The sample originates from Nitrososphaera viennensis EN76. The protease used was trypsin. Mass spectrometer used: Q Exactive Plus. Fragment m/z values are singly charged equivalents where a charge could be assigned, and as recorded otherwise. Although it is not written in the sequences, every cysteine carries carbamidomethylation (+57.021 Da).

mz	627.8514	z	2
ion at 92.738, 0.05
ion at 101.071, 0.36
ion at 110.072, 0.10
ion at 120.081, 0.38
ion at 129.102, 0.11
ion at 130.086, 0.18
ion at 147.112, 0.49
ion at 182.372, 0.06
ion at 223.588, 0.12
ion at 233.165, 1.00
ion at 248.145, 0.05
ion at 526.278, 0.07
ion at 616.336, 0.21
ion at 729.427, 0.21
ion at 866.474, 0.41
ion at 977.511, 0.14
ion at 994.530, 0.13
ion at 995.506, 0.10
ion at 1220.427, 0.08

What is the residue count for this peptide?
11 amino acid residues.

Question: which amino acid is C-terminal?
K (lysine).

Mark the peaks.
y1 +K at 147.11 | y6 at 616.34 | y7 +L at 729.43 | y8 +H at 866.47 | y9 +Q at 994.53 | b4 at 526.28 | b9 at 995.51 | y1-H2O at 129.10 | y1-NH3 at 130.09 | b9-H2O at 977.51 | a2 at 233.17 | imm Q at 101.07 | imm H at 110.07 | imm F at 120.08

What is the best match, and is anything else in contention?
1) FIQHLNANGIK (confident)

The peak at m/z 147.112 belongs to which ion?
The annotation at m/z 147.112 is y1, which stands for the last residue (K), charge 1+.

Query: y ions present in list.
y1, y6, y7, y8 and y9.

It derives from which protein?
Uncharacterized protein (NVIE_002920, A0A060HGM0), residues 39 to 49.

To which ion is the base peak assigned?
What appears at m/z 233.165 is a2, namely the first 2 residues (FI), charge 1+, minus CO.